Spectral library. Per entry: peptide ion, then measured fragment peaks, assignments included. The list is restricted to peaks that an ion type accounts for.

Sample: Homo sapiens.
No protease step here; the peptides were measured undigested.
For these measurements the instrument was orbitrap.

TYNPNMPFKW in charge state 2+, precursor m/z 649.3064
120.081,0.101 immonium F
136.076,0.276 immonium Y
159.092,0.038 immonium W
205.097,0.051 y1
212.103,0.154 NP internal
217.133,0.048 PF-CO internal
237.123,1.000 a2
245.128,0.115 PF internal
265.118,0.258 b2
276.171,0.045 FK internal
278.113,0.053 YN internal
326.146,0.033 NPN internal
333.191,0.148 y2
343.141,0.080 PNM internal
361.149,0.010 b3-H2O
373.223,0.259 PFK internal
376.170,0.017 MPF internal
379.161,0.034 b3
457.186,0.045 NPNM internal
504.263,0.062 MPFK internal
577.313,0.303 y4
708.352,0.122 y5
715.357,0.090 PNMPFK internal
822.399,0.026 y6
902.428,0.016 y7-NH3
919.448,0.448 y7
1016.459,0.020 y8-NH3
Certainty: 99%